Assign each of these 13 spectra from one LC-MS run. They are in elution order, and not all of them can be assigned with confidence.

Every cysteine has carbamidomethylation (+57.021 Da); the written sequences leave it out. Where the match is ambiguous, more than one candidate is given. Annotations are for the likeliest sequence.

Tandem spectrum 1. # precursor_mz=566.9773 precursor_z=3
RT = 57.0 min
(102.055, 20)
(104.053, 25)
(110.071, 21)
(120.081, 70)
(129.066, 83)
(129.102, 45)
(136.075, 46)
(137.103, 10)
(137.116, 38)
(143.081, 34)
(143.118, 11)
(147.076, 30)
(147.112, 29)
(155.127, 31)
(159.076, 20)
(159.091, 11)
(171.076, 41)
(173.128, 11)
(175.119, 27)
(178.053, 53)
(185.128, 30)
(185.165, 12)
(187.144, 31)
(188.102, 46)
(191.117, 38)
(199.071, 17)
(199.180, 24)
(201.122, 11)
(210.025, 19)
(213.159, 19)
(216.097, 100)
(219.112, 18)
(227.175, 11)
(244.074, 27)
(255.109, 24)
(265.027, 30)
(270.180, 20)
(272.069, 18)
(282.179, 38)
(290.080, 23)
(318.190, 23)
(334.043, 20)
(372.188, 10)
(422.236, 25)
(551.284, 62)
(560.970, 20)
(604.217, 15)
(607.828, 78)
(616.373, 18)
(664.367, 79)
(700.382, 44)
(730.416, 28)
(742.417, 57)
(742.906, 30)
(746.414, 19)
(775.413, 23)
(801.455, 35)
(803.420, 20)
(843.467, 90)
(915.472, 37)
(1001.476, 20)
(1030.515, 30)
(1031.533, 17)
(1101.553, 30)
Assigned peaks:
y(1)	147.112
y(5)	616.373
y(6)	730.416
y(7)	801.455
y(9)	1030.515
y(10)	1101.553
y(10)++	551.284
y(11)++	607.828
y(12)++	664.367
y(14)++	742.417
b(2)	216.097
b(4)	372.188
y(1)-H2O	129.102
b(2)-NH3	199.071
b(3)-H2O	255.109
a(2)	188.102
precursor-H2O+++	560.970
internal-GVI	270.180
imm. E	102.055
Best candidate: NTGVILANDANAERLK
Certainty: high, 99%

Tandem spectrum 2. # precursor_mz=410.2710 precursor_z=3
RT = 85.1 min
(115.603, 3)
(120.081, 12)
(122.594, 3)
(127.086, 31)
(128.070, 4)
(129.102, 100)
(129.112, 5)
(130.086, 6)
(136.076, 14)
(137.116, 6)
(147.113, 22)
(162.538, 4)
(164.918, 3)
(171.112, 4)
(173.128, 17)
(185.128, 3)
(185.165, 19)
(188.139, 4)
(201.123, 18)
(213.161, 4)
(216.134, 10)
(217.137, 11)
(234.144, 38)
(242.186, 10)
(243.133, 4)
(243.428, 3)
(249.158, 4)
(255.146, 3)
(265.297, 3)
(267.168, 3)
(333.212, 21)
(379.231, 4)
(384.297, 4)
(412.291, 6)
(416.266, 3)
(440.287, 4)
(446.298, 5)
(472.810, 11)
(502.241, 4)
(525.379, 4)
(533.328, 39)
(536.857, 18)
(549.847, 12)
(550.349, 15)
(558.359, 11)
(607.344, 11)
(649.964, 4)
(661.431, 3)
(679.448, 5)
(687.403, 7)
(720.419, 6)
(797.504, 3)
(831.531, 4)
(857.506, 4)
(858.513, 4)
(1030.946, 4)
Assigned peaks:
y(1)	147.113
y(2)	234.144
y(3)	333.212
y(4)	446.298
y(5)	533.328
y(5)++	267.168
y(6)	661.431
y(8)	831.531
y(8)++	416.266
y(9)++	472.810
y(10)++	536.857
y(1)-NH3	130.086
y(2)-H2O	216.134
b(6)-NH3	679.448
b(8)-NH3++	440.287
a(1)	129.102
internal-LG	171.112
internal-SL-CO	173.128
internal-LV-CO	185.165
internal-SL	201.123
internal-LV	213.161
internal-KL	242.186
internal-KLGL	412.291
Best candidate: [Carbamyl]-IKLGLKSLVSK
Certainty: medium, 70%
Competing matches: [Carbamyl]-IKLGIKSLVSK - very low, 25%

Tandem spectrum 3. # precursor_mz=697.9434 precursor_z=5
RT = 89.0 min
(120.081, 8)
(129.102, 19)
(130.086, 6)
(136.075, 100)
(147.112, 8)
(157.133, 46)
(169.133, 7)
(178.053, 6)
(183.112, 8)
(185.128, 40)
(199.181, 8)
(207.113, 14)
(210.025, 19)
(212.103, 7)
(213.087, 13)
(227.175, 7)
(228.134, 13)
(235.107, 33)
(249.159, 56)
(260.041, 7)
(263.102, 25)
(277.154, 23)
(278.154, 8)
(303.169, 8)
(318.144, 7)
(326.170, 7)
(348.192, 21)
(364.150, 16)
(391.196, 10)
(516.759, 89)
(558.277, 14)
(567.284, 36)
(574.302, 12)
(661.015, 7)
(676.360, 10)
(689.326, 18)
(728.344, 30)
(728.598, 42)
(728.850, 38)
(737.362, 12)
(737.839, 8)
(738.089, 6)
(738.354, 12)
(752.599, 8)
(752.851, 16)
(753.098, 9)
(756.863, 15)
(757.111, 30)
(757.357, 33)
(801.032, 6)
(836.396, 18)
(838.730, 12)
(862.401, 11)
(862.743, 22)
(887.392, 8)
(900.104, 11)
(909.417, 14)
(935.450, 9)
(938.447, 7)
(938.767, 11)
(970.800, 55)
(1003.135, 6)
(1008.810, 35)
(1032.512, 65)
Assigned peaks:
y(1)	147.112
y(2)	278.154
y(5)	574.302
y(6)	737.362
y(8)	909.417
y(20)+++	801.032
y(21)+++	838.730
y(22)+++	862.401
y(23)+++	900.104
y(24)+++	938.447
y(25)+++	970.800
y(26)+++	1008.810
b(2)	185.128
b(3)	348.192
y(1)-H2O	129.102
y(1)-NH3	130.086
a(2)	157.133
internal-PDL	326.170
internal-YIN	391.196
imm. F	120.081
imm. Y	136.075
y(22)+++ M+1	862.743
Best candidate: LAYINPDLALEEKNKGNECFQKGDYPQAMK isolated at M+1
Certainty: medium, 80%

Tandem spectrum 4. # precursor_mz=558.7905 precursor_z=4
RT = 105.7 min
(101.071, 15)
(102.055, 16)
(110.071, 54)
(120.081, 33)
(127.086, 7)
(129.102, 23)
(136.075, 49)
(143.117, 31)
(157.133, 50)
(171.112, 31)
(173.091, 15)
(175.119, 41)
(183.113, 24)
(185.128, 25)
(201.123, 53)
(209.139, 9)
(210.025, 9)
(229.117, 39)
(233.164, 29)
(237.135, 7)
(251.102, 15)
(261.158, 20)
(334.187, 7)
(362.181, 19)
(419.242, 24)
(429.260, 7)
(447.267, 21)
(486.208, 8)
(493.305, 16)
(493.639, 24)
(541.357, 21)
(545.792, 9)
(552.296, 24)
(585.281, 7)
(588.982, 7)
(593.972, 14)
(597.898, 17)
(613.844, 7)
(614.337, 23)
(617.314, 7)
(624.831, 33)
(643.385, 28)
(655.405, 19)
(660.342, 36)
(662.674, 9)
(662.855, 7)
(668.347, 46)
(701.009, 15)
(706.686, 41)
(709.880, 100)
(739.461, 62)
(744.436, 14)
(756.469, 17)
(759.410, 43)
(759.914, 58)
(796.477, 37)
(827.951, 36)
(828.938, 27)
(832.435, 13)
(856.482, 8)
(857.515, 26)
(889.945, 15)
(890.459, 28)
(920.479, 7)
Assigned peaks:
y(1)	175.119
y(3)	419.242
y(9)++	545.792
y(11)++	624.831
y(12)++	660.342
y(13)++	709.880
y(14)++	759.410
y(15)++	827.951
y(15)+++	552.296
y(17)++	920.479
y(18)+++	668.347
y(19)+++	706.686
b(2)	229.117
a(2)	201.123
internal-VA-CO	143.117
internal-VA	171.112
internal-HV-CO	209.139
internal-HV	237.135
internal-YGQH	486.208
imm. Q	101.071
imm. H	110.071
imm. F	120.081
imm. Y	136.075
y(14)++ M+1	759.914
Best candidate: LDYGQHVVAGTPGRVFDMIR isolated at M+1
Certainty: fairly high, 90%

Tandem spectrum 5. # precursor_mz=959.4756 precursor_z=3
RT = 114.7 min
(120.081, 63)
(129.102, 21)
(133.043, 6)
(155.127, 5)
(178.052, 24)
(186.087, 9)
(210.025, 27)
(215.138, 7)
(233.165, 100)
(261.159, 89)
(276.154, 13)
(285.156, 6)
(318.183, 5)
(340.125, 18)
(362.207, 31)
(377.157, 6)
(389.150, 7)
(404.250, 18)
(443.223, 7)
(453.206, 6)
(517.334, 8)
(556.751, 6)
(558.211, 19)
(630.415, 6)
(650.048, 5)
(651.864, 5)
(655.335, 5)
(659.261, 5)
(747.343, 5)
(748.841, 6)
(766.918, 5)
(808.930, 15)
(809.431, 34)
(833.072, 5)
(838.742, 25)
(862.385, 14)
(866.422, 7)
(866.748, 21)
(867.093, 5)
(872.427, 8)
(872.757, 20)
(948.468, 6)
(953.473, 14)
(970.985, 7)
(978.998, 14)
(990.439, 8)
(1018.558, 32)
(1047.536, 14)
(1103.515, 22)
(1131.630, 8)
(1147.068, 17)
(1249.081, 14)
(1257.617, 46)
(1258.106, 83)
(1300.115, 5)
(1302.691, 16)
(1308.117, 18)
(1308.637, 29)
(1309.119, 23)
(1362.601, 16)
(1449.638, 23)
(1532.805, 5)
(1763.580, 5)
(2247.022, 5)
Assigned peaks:
y(2)	276.154
y(3)	404.250
y(4)	517.334
y(5)	630.415
y(8)	1018.558
y(9)	1131.630
y(11)	1302.691
y(11)++	651.864
y(17)++	978.998
y(18)++	1047.536
y(21)++	1257.617
y(21)+++	838.742
y(22)++	1308.117
y(22)+++	872.427
b(2)	261.159
b(3)	362.207
y(1)-H2O	129.102
y(21)-NH3++	1249.081
b(9)-H2O++	556.751
a(2)	233.165
precursor-NH3+++	953.473
internal-QG	186.087
internal-LT	215.138
internal-GNI	285.156
internal-CLD	389.150
internal-PCYH	558.211
imm. F	120.081
imm. C(cam)	133.043
y(22)+++ M+1	872.757
Best candidate: FLTPCYHPNVDTQGNICLDILKEK isolated at M+1
Certainty: fairly high, 90%

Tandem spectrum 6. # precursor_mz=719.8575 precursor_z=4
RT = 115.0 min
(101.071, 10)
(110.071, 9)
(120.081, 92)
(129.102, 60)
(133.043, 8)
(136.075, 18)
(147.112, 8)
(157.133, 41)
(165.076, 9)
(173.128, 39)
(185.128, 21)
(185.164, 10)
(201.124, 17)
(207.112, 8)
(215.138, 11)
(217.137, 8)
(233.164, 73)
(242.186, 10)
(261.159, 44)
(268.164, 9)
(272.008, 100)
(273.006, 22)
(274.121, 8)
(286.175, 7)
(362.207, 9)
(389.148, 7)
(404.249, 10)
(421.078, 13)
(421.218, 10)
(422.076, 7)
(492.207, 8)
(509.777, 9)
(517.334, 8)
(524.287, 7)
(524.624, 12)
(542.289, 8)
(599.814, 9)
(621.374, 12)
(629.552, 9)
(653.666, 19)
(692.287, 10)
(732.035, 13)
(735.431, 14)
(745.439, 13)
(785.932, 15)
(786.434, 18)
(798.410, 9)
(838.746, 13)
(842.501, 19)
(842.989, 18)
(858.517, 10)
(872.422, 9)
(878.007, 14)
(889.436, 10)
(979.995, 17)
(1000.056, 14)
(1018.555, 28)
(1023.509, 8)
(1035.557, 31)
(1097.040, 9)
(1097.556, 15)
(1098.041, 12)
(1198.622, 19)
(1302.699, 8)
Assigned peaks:
y(1)	147.112
y(3)	404.249
y(4)	517.334
y(6)	745.439
y(7)	858.517
y(8)	1018.555
y(8)++	509.777
y(11)	1302.699
y(21)+++	838.746
y(22)+++	872.422
b(2)	261.159
b(3)	362.207
y(1)-H2O	129.102
a(2)	233.164
internal-CLD	389.148
imm. Q	101.071
imm. H	110.071
imm. F	120.081
imm. C(cam)	133.043
imm. Y	136.075
Best candidate: FLTPCYHPNVDTQGNICLDILKEK isolated at M+1
Certainty: medium, 75%
Competing matches: FLTPCYHPN[Deamidated]VDTQGNICLDILKEK - very low, 5%

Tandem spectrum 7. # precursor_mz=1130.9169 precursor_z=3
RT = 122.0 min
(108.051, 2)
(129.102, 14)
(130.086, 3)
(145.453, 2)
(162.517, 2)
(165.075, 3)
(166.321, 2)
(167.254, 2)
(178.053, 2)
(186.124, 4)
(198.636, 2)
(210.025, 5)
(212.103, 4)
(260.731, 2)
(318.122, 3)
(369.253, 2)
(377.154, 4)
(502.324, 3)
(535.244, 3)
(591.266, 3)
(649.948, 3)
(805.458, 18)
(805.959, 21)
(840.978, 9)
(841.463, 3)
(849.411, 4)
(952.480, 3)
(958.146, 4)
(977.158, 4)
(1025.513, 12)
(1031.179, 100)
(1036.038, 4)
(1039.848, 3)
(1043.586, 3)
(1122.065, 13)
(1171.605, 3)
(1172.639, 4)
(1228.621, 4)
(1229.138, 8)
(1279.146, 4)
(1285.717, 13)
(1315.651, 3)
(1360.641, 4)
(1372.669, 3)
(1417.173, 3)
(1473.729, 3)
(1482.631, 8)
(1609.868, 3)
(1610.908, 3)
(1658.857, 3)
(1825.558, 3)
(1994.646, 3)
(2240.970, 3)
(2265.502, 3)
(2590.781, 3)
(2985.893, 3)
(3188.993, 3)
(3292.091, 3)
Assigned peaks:
y(4)	502.324
y(9)	1043.586
y(10)	1172.639
y(11)	1285.717
y(14)	1609.868
y(14)++	805.458
y(15)++	840.978
y(19)++	1036.038
y(21)++	1122.065
y(22)++	1171.605
y(23)++	1228.621
y(24)++	1279.146
y(29)+++	1031.179
y(1)-H2O	129.102
y(1)-NH3	130.086
y(14)++ M+1	805.959
Best candidate: [Acetyl]-EKYGKDATNVGDEGGFAPNILENKEGLELLK
Certainty: fairly high, 90%

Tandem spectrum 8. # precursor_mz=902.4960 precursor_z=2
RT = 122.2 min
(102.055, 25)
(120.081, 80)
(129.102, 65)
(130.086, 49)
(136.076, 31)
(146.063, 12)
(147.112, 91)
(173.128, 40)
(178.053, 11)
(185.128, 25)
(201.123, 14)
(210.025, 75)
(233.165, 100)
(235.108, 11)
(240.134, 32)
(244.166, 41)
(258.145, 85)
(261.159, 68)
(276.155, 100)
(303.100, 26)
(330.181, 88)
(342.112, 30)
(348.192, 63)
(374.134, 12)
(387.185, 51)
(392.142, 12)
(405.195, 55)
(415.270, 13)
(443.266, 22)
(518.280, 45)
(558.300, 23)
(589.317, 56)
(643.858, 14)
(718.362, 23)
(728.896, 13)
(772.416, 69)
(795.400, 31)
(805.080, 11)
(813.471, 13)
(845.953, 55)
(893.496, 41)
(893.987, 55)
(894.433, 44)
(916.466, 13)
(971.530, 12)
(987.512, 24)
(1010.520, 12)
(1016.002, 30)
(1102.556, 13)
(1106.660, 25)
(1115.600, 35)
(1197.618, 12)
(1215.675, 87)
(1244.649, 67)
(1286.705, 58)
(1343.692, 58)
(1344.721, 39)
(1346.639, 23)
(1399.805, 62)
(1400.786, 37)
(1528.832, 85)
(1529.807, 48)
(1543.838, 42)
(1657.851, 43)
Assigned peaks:
y(1)	147.112
y(2)	276.155
y(3)	405.195
y(4)	518.280
y(5)	589.317
y(6)	718.362
y(9)	1115.600
y(9)++	558.300
y(10)	1244.649
y(11)	1343.692
y(12)++	728.896
y(13)	1543.838
y(13)++	772.416
y(14)++	845.953
b(2)	261.159
b(3)	348.192
b(10)	1215.675
b(11)	1286.705
b(11)++	643.858
b(12)	1399.805
b(13)	1528.832
b(14)	1657.851
y(1)-H2O	129.102
y(1)-NH3	130.086
y(2)-H2O	258.145
y(3)-H2O	387.185
b(3)-H2O	330.181
b(4)-H2O	443.266
a(2)	233.165
precursor-H2O++	893.496
precursor-NH3++	893.987
internal-SI-CO	173.128
internal-AL	185.128
internal-SI	201.123
internal-FS	235.108
imm. E	102.055
imm. F	120.081
Best candidate: IFSIVEQRLEALEEK
Certainty: high, 99%

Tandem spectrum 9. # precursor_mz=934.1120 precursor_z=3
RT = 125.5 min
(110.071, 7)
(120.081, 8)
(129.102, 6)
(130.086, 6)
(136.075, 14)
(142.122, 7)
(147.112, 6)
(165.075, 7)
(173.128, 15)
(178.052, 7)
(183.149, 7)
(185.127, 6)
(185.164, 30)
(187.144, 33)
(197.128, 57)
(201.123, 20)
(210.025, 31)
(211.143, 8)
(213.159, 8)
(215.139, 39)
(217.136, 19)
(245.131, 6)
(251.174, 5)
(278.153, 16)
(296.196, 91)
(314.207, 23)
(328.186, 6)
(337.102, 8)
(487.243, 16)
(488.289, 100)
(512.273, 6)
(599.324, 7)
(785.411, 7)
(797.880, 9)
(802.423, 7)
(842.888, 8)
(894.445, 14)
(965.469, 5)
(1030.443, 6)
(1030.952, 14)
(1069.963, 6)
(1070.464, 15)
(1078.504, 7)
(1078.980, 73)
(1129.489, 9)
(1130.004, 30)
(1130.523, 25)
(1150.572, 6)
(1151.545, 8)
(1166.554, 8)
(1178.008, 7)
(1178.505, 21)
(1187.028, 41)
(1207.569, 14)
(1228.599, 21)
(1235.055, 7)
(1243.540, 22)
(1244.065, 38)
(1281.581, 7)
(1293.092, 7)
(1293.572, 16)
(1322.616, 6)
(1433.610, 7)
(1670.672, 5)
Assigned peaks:
y(1)	147.112
y(2)	278.153
y(4)	488.289
y(6)	802.423
y(11)	1433.610
y(17)++	1030.443
y(18)++	1078.980
y(19)++	1129.489
y(20)++	1187.028
y(22)++	1293.092
b(2)	215.139
b(3)	314.207
y(1)-H2O	129.102
y(1)-NH3	130.086
y(5)-NH3	599.324
y(18)-H2O++	1069.963
y(18)-NH3++	1070.464
y(20)-H2O++	1178.008
y(20)-NH3++	1178.505
y(21)-NH3++	1235.055
b(2)-H2O	197.128
b(3)-H2O	296.196
a(2)	187.144
internal-TV-CO	173.128
internal-PI-CO	183.149
internal-VI-CO	185.164
internal-TV	201.123
internal-PI	211.143
internal-VI	213.159
internal-IM-CO	217.136
internal-IM	245.131
internal-VID	328.186
imm. H	110.071
imm. F	120.081
y(17)++ M+1	1030.952
Best candidate: LTVIDTPGFGDHINNENCWQPIMK isolated at M+1
Certainty: fairly high, 90%

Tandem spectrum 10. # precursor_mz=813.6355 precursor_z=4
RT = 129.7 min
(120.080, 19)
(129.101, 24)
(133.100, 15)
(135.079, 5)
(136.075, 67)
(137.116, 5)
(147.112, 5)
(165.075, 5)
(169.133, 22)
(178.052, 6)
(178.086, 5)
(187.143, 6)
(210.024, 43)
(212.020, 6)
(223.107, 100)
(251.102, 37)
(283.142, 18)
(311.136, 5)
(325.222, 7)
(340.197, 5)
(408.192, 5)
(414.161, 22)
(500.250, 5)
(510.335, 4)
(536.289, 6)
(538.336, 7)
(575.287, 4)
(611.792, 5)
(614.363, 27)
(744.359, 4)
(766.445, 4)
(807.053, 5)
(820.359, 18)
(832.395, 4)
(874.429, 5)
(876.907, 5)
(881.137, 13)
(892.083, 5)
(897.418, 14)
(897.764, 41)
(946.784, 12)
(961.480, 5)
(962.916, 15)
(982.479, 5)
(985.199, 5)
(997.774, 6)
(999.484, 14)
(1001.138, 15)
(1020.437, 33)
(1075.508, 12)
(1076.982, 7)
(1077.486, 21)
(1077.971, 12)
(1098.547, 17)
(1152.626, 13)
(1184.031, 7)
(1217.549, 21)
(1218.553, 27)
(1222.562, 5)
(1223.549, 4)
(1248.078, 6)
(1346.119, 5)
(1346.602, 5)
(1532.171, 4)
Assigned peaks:
y(1)	147.112
y(5)	614.363
y(7)	874.429
y(8)	961.480
y(9)	1075.508
y(10)	1222.562
y(10)++	611.792
y(10)+++	408.192
y(13)++	820.359
y(14)++	876.907
y(16)++	962.916
y(17)++	1020.437
y(18)++	1076.982
y(23)+++	897.418
b(2)	251.102
b(3)	414.161
b(8)	999.484
b(8)++	500.250
b(9)	1098.547
y(1)-H2O	129.101
b(8)-NH3	982.479
a(2)	223.107
internal-YF-CO	283.142
internal-YF	311.136
internal-PVK	325.222
internal-PNK	340.197
imm. F	120.080
imm. Y	136.075
y(18)++ M+1	1077.486
Best candidate: SYYFPVKNVIDGDLCEQFNSMEPNKQK isolated at M+1
Certainty: fairly high, 90%

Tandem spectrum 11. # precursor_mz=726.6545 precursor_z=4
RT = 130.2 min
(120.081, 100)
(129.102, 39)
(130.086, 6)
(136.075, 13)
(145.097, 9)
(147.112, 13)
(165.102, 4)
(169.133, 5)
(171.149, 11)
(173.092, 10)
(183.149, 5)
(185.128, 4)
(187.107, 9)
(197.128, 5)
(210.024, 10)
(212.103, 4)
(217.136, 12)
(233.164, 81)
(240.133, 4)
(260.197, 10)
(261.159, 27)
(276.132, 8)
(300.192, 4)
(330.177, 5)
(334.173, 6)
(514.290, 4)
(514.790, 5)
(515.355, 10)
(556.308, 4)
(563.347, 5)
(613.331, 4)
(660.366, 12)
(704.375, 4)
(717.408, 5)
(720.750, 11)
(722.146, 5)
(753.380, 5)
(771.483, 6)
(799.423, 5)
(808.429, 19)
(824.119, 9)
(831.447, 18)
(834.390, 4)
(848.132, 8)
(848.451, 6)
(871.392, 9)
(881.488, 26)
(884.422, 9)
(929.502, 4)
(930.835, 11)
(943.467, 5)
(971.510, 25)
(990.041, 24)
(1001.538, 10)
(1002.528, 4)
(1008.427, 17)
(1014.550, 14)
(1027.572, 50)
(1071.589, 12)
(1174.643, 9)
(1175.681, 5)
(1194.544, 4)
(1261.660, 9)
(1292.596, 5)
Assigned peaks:
y(1)	147.112
y(2)	260.197
y(5)	515.355
y(7)	717.408
y(8)	831.447
y(10)	1027.572
y(10)++	514.290
y(11)	1174.643
y(12)	1261.660
y(15)++	808.429
y(17)++	929.502
y(19)++	1014.550
y(23)+++	824.119
y(25)+++	881.488
b(2)	261.159
y(1)-H2O	129.102
y(1)-NH3	130.086
y(15)-H2O++	799.423
a(2)	233.164
precursor-NH3++++	722.146
internal-TA-CO	145.097
internal-PV-CO	169.133
internal-TA	173.092
internal-PV	197.128
internal-NP	212.103
imm. F	120.081
y(10)++ M+1	514.790
Best candidate: LFTAESLIGLKNPEKSFPVNSDVGVLK isolated at M+1
Certainty: fairly high, 90%

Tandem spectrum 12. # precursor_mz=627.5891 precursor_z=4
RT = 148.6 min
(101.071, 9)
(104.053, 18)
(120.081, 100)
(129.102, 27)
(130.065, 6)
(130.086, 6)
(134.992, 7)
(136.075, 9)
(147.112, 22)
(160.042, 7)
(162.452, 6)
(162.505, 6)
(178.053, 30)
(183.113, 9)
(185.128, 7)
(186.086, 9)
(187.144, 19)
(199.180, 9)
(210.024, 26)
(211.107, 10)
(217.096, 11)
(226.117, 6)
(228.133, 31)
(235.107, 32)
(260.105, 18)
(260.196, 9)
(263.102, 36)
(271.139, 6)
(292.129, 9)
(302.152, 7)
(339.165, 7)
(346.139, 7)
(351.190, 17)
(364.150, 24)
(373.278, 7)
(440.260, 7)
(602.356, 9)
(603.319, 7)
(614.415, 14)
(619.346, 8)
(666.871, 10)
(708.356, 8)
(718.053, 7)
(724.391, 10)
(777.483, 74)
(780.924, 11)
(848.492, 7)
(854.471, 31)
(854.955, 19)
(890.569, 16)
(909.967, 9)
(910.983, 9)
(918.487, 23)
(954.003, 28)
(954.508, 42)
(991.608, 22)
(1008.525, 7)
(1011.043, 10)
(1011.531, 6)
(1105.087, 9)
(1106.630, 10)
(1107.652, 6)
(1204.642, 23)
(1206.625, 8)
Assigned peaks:
y(1)	147.112
y(5)	602.356
y(7)	848.492
y(8)	1008.525
y(10)	1204.642
y(11)++	666.871
y(12)++	724.391
y(13)++	780.924
y(14)++	854.471
y(15)++	918.487
y(16)++	954.003
b(2)	228.133
y(1)-H2O	129.102
y(1)-NH3	130.086
y(2)-NH3++	130.065
y(15)-NH3++	909.967
b(2)-NH3	211.107
b(4)-NH3	339.165
internal-AGM	260.105
internal-GML	302.152
imm. Q	101.071
imm. M	104.053
imm. F	120.081
y(16)++ M+1	954.508
Best candidate: INAGMLAQFIDKPVCFVGRLEK isolated at M+1
Certainty: fairly high, 90%

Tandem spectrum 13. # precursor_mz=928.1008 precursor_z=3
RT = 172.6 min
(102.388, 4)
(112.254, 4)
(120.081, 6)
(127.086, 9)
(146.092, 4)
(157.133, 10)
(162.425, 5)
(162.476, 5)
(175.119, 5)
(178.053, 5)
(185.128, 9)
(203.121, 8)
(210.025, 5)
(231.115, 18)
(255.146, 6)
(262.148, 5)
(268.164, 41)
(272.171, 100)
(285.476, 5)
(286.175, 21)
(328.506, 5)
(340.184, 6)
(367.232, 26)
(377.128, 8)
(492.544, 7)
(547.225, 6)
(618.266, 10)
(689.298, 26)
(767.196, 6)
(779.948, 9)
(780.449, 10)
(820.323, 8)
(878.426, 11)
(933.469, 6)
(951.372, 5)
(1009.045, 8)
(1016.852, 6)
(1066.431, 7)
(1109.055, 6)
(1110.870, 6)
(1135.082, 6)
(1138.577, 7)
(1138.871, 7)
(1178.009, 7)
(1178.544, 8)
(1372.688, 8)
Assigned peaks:
y(1)	175.119
y(2)	272.171
y(4)	547.225
y(5)	618.266
y(6)	689.298
y(8)	951.372
b(2)	185.128
b(3)	286.175
y(2)-NH3	255.146
b(3)-H2O	268.164
b(4)-H2O	367.232
a(2)	157.133
internal-PEL	340.184
internal-NMM	377.128
imm. F	120.081
Best candidate: ALTVPELTQQM[Oxidation]FDARNMMAACDPR
Certainty: low, 50%
Competing matches: ALTVPELTQQMFDARNM[Oxidation]MAACDPR - very low, 20%; ALTVPELTQQMFDARNMM[Oxidation]AACDPR - very low, 20%

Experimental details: The biological source of the sample is Homo sapiens. Sample details: material: UPS1 protein standard spike-in; dose: 300 fmol UPS1; method: Q Exactive shotgun LC-MS/MS. The proteins had been digested by trypsin. Fragmentation mode: HCD.